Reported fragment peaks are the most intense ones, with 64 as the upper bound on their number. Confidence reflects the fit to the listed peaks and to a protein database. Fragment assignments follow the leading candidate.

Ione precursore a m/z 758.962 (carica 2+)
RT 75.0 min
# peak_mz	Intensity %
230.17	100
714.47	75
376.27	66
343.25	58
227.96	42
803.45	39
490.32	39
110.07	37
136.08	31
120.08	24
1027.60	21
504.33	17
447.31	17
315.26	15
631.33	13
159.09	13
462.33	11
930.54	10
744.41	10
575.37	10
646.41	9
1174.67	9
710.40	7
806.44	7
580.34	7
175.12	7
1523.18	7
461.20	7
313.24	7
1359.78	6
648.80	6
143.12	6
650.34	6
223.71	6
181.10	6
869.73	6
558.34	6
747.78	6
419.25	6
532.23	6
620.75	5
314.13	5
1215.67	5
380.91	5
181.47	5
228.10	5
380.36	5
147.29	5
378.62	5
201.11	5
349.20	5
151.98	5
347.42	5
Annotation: {"imm F": 120.08, "whole tag": 230.17, "int PTD": 314.13, "a1": 315.26, "b1": 343.25, "y1": 376.27, "int FPTD": 461.20, "a2": 462.33, "b2": 490.32, "y2": 504.33, "y4": 714.47, "b5": 803.45, "y6": 930.54, "y7": 1027.60, "y8": 1174.67}
Rank 1: [TMT6plex]-LFPTDPLQK[TMT6plex] (99%)
Matched intensity: 59%; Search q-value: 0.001; Protein match: IP16242p (Q29QZ8); Species: Drosophila melanogaster; Observed mass: 1515.909 Da; Order not shown by the fragments: T4-D5, P6-L7

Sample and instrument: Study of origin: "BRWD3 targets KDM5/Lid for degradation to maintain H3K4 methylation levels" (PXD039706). In terms of species, the sample is from Drosophila melanogaster. Conditions of this sample: material: embryos; time: 18-24 h after egg laying; extract: anti-HA immunoprecipitation; mixed conditions: BRWD3-HA IP and Oregon-R control IP, 3 replicates each. Proteins were cut into peptides with trypsin. MS2 spectra: HCD, acquired on Orbitrap Fusion.